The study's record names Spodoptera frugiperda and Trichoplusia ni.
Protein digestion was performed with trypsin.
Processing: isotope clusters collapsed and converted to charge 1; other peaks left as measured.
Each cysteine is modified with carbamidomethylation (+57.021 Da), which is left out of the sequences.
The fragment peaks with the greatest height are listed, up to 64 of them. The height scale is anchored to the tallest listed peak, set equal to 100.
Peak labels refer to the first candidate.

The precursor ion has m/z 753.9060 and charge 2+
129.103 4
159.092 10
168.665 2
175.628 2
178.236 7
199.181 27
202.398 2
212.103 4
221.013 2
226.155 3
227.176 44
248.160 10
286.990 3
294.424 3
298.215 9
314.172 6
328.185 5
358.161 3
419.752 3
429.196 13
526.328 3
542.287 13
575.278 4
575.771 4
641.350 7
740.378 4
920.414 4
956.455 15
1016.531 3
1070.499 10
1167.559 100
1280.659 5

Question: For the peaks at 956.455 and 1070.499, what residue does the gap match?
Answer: A gap of 114.044 fits asparagine (N), residue mass 114.043.

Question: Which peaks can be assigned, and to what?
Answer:
  248.160 y2 +TK
  740.378 y6
  956.455 y8 +TD
  1070.499 y9 +N
  1167.559 y10 +P
  227.176 b2 +LL
  129.103 y1-H2O
  575.278 y10-H2O(2+)
  575.771 y10-NH3(2+)
  199.181 a2
  212.103 int. PN

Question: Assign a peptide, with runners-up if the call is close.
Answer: LLLPNTDYLTDTK (0.99)

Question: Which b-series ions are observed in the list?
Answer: b2.

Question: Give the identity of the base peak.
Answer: The ion y10 accounts for m/z 1167.559: the last 10 residues (PNTDYLTDTK), charge 1+.

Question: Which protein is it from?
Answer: U5 small nuclear ribonucleoprotein 200 kDa helicase (LOC113499178, A0A7E5W540, Trichoplusia ni), residues 1904 to 1916.

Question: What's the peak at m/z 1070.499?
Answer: For m/z 1070.499, the assignment is y9: the last 9 residues (NTDYLTDTK), charge 1+.